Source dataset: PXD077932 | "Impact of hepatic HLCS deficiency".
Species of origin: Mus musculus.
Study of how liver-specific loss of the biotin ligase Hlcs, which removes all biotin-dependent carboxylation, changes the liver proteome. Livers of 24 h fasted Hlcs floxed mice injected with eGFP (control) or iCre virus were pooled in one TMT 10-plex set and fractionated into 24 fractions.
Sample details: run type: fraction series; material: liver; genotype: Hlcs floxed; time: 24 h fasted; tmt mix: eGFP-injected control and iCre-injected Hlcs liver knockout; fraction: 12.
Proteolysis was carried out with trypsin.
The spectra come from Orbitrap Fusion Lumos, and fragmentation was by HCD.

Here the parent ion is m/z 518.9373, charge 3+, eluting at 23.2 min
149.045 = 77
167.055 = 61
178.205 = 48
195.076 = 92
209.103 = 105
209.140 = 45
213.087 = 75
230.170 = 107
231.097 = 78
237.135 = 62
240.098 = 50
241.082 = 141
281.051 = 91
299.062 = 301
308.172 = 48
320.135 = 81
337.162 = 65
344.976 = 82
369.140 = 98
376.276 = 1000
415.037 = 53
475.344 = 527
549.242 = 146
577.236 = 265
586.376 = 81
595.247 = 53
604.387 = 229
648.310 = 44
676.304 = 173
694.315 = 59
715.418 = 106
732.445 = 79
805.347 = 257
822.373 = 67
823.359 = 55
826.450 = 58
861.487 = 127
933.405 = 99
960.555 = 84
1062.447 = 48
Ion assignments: {"internal-AH": 209.10, "internal-HV-CO": 209.14, "intact tag": 230.17, "a2": 231.10, "internal-HV": 237.14, "b2-H2O": 241.08, "internal-AHV": 308.17, "internal-QAH": 337.16, "b3-H2O": 369.14, "y1": 376.28, "y2": 475.34, "b5-H2O": 577.24, "y3-H2O": 586.38, "b5": 595.25, "y3": 604.39, "b6-H2O": 676.30, "b6": 694.32, "y4-NH3": 715.42, "y4": 732.45, "b7-H2O": 805.35, "b7": 823.36, "y5": 861.49, "b8-H2O": 933.41, "y6": 960.56, "b9-H2O": 1062.45}
Rank 1: EEQAHVEQEVK(+229.16) (99%)
Modifications: a TMT 6/10/11-plex tag on K11 | Molecular formula: C63[13C]4H108N17[15N]O24 | Monoisotopic mass: 1553.7888 Da | Intensity explained: 75% | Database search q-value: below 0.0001 | Protein match: Macrophage scavenger receptor types I and II (Msr1, P30204) | Residues: 235-245